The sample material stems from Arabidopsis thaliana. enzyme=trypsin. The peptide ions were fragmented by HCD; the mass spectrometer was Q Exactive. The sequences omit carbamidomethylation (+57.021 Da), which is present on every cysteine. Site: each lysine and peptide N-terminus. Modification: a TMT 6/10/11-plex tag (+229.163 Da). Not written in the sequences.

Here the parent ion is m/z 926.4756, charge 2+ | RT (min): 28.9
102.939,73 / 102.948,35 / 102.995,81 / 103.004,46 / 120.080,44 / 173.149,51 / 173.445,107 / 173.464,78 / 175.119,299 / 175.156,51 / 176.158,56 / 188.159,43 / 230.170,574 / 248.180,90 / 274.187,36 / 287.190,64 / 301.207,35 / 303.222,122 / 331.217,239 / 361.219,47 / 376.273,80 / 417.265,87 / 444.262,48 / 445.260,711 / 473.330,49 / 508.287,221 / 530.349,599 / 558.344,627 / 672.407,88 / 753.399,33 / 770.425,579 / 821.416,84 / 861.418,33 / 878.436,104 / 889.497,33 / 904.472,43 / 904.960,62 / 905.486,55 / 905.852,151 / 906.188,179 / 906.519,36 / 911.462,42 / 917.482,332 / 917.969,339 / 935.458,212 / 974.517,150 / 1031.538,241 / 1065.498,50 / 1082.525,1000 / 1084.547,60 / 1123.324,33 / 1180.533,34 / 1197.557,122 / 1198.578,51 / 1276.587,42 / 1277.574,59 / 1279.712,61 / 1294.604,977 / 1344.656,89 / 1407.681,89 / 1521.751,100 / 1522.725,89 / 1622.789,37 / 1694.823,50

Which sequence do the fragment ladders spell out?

The uncharged mass of the precursor at m/z 926.4756 (2+) is 1850.937 Da.

y ions: C-terminus first, starting mass water plus a proton (19.018):
y1 175.119: +156.101 = R
y2 274.187: +99.068 = V
y3 361.219: +87.032 = S
y4 508.287: +147.068 = F
y 821.416: +313.129 = a gap of unknown composition
y 878.436: +57.020 = G
y 935.458: +57.022 = G
y 1082.525: +147.067 = F
y 1197.557: +115.032 = D
y 1294.604: +97.047 = P
y 1407.681: +113.077 = L/I
Remaining mass between the last y ion and MH+: 444.26 = possibly N + T, or Q + S, after taking off the terminal +229.16

For the b series, read from the N-terminus and start from a proton (1.007):
b1 331.217: +330.210 = T with the terminal +229.16
b2 445.260: +114.043 = N
b3 558.344: +113.084 = L/I
b5 770.425: +212.081 = possibly D + P
b7 974.517: +204.092 = possibly F + G
b8 1031.538: +57.021 = G
b 1344.656: +313.118 = a gap of unknown composition

Result: TNLPDFGG<313.118>FSVR, incomplete where a mass is shown. Any L could be I.

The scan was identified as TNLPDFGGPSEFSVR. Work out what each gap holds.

Gap 313.118 -> PSE (313.127)
Whole peptide: calculated 1850.937 Da, measured 1850.937.

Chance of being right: 99%
Fragment assignments: 120.08: immonium F; 175.12: y1; 230.17: intact tag; 274.19: y2; 303.22: a1; 331.22: b1; 361.22: y3; 417.27: a2; 445.26: b2; 508.29: y4; 530.35: a3; 558.34: b3; 753.40: b5-17; 770.43: b5; 821.42: y7; 878.44: y8; 917.97: parent-17^2+; 935.46: y9; 974.52: b7; 1031.54: b8; 1065.50: y10-17; 1082.53: y10; 1180.53: y11-17; 1197.56: y11; 1276.59: y12-18; 1277.57: y12-17; 1294.60: y12; 1344.66: b11; 1407.68: y13